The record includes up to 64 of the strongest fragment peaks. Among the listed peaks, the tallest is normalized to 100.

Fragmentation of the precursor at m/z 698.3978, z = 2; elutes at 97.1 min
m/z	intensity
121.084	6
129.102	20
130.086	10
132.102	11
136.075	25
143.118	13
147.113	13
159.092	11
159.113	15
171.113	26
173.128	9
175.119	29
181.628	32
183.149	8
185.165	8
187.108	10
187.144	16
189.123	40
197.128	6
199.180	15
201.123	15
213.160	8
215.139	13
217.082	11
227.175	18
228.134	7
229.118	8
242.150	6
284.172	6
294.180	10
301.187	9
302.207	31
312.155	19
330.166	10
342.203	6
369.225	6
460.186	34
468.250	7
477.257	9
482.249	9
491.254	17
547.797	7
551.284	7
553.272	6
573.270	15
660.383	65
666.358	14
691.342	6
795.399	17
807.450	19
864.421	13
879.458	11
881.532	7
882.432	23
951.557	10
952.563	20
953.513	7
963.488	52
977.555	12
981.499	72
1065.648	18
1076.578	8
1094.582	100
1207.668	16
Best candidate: SALSGHLESVILGL
Conf.: confident
Molecular formula: C62H106N16O20; Monoisotopic mass: 1394.7769 Da; Mass error: +2.9 ppm; Matched intensity: 44%; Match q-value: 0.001; Termini: one end was not made by the enzyme
Matched peaks: 132.102 -> y1, 189.123 -> y2, 302.207 -> y3, 553.272 -> b6, 666.358 -> b7, 795.399 -> b8, 882.432 -> b9, 981.499 -> b10, 491.254 -> b10(2+), 1094.582 -> b11, 547.797 -> b11(2+), 1207.668 -> b12, 171.113 -> y2-H2O, 864.421 -> b9-H2O, 963.488 -> b10-H2O, 482.249 -> b10-H2O(2+), 1076.578 -> b11-H2O, 312.155 -> internal LES-H2O, 330.166 -> internal LES

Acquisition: Sample source (organism): Cricetulus griseus. Recorded for this sample: strain: CHO-K1GS (non-antibody producing); material: cell pellet; medium: CD FortiCHO with 4 mM L-glutamine; treatment: cycloheximide before harvest; dose: 100 µg/ml for 5 min; time: 96 h (exponential phase). Proteins were digested with trypsin. Which instrument and fragmentation? Orbitrap Eclipse and HCD.